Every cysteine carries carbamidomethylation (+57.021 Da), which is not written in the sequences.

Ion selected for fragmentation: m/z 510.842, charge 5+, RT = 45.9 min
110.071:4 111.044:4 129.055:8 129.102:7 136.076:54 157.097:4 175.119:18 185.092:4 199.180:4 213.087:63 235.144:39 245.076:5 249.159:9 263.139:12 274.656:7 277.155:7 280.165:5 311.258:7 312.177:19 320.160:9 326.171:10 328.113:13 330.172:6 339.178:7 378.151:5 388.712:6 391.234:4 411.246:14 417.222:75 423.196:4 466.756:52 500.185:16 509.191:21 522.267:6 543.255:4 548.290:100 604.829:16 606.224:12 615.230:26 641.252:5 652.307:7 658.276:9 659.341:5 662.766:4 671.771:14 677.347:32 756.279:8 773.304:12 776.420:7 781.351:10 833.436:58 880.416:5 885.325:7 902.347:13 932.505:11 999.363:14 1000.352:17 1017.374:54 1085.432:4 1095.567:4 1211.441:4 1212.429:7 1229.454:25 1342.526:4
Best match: QREEDDEDPDLIYVGVEHVHR
How sure: 99%
Other candidates: none close
Modifications: none
Share of listed intensity explained: 94%
Cleavages seen: 16 of 20
From protein: Zinc finger protein 280A (ZNF280A, P59817)
Organism: Homo sapiens
Residues the ladder does not order: Q1-E4, P9-D10
Annotation: immonium H at 110.071 | internal VG-CO at 129.102 | immonium Y at 136.076 | internal VG at 157.097 | y(1) at 175.119 | internal DP-CO at 185.092 | internal DP at 213.087 | internal YV-CO at 235.144 | internal ED at 245.076 | internal IY-CO at 249.159 | internal YV at 263.139 | y(4)^2 at 274.656 | internal IY at 277.155 | y(2) at 312.177 | internal YVG at 320.160 | internal PDL at 326.171 | internal DPD at 328.113 | y(5)-H2O^2 at 330.172 | y(5)^2 at 339.178 | b(6)-H2O^2 at 378.151 | y(6)^2 at 388.712 | y(3) at 411.246 | y(7)^2 at 417.222 | internal GVEH at 423.196 | y(8)^2 at 466.756 | b(8)-H2O^2 at 500.185 | b(8)^2 at 509.191 | b(4) at 543.255 | y(9)^2 at 548.290 | y(10)^2 at 604.829 | b(10)-H2O^2 at 606.224 | b(10)^2 at 615.230 | b(5)-NH3 at 641.252 | b(5) at 658.276 | y(5)-H2O at 659.341 | b(11)-H2O^2 at 662.766 | b(11)^2 at 671.771 | y(5) at 677.347 | b(6)-NH3 at 756.279 | b(6) at 773.304 | y(6) at 776.420 | y(7) at 833.436 | b(7)-NH3 at 885.325 | b(7) at 902.347 | y(8) at 932.505 | b(8)-H2O at 999.363 | b(8)-NH3 at 1000.352 | b(8) at 1017.374 | y(9) at 1095.567 | b(10)-H2O at 1211.441 | b(10)-NH3 at 1212.429 | b(10) at 1229.454 | b(11) at 1342.526

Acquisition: Sample organism: Homo sapiens. Protease for the digest: trypsin. Ions fragmented via HCD.